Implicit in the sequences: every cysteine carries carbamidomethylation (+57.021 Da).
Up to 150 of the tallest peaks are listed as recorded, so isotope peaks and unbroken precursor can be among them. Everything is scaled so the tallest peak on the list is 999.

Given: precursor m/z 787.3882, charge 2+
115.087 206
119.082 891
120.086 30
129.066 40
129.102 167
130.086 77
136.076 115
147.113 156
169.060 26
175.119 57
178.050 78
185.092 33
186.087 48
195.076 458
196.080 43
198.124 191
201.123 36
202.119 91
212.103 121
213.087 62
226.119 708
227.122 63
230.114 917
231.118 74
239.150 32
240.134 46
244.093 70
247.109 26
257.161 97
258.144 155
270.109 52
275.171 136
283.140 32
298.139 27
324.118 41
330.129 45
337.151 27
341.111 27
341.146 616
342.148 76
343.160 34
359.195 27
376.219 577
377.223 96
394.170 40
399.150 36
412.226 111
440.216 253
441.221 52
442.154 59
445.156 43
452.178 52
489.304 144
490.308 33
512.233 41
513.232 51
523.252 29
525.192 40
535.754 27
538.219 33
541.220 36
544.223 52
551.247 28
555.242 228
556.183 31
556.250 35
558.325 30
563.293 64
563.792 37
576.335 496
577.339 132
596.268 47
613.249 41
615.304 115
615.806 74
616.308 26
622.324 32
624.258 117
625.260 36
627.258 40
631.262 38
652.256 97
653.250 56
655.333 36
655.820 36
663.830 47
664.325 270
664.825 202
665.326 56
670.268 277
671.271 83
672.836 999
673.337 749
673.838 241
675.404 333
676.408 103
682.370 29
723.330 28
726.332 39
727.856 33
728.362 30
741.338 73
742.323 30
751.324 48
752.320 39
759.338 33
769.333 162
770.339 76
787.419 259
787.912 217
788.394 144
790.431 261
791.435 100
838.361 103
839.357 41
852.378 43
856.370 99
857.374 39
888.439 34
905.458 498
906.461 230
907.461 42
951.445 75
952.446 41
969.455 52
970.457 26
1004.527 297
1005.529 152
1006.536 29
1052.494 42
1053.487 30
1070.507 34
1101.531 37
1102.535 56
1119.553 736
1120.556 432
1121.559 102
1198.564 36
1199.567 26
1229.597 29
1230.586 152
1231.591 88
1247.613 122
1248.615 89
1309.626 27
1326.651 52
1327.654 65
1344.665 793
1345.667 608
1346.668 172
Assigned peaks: y1 +K = 147.113, y2 +Q = 275.171, y3 +T = 376.219, y4 +I = 489.304, y5 +S = 576.335, y6 +V = 675.404, y7 +D = 790.431, y8 +D = 905.458, y9 +V = 1004.527, y10 +D = 1119.553, y11 +Q = 1247.613, y12 +P = 1344.665, y12++ = 672.836, b2 +TQ = 230.114, b11 = 1198.564, y1-H2O = 129.102, y1-NH3 = 130.086, y2-H2O = 257.161, y2-NH3 = 258.144, y3-NH3 = 359.195, y5-H2O = 558.325, y8-NH3 = 888.439, y10-NH3 = 1102.535, y11-H2O = 1229.597, y11-NH3 = 1230.586, y11-H2O++ = 615.304, y12-H2O = 1326.651, y12-H2O++ = 663.830, y12-NH3++ = 664.325, y13-H2O++ = 727.856, b2-H2O = 212.103, b2-NH3 = 213.087, a2 = 202.119, internal-QP-CO = 198.124, internal-SI = 201.123, internal-QP = 226.119, internal-QD = 244.093, internal-DVD = 330.129, internal-PQD = 341.146, internal-QDV = 343.160, internal-PQDV = 440.216, internal-DVDD = 445.156, internal-PQDVD = 555.242, internal-PQDVDD = 670.268, internal-QP isotope = 227.122, b2 isotope = 231.118, internal-PQD isotope = 342.148, y3 isotope = 377.223, internal-PQDV isotope = 441.221, y4 isotope = 490.308, internal-PQDVD isotope = 556.250, y5 isotope = 577.339, y11-H2O++ isotope = 615.806, y11-H2O++ 2nd isotope = 616.308, y12-NH3++ isotope = 664.825, y12-NH3++ 2nd isotope = 665.326, internal-PQDVDD isotope = 671.271, y12++ isotope = 673.337, y12++ 2nd isotope = 673.838, y6 isotope = 676.408, y13-H2O++ isotope = 728.362, y7 isotope = 791.435, y8 isotope = 906.461, y8 2nd isotope = 907.461, y9 isotope = 1005.529, y9 2nd isotope = 1006.536, y10 isotope = 1120.556, y10 2nd isotope = 1121.559, b11 isotope = 1199.567, y11-NH3 isotope = 1231.591, y11 isotope = 1248.615, y12-H2O isotope = 1327.654, y12 isotope = 1345.667, y12 2nd isotope = 1346.668
Best candidate: TQPQDVDDVSITQK
Probability: 99%
Precursor error: -0.8 ppm
Share of listed intensity explained: 73%
Bond coverage: 12 of 13
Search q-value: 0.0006

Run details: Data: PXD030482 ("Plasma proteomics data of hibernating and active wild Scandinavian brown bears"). The sample was sourced from Ursus arctos arctos. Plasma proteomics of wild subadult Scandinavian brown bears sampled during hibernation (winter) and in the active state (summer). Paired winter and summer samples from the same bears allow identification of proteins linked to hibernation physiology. Enzyme: trypsin. Acquired on Q Exactive HF with HCD.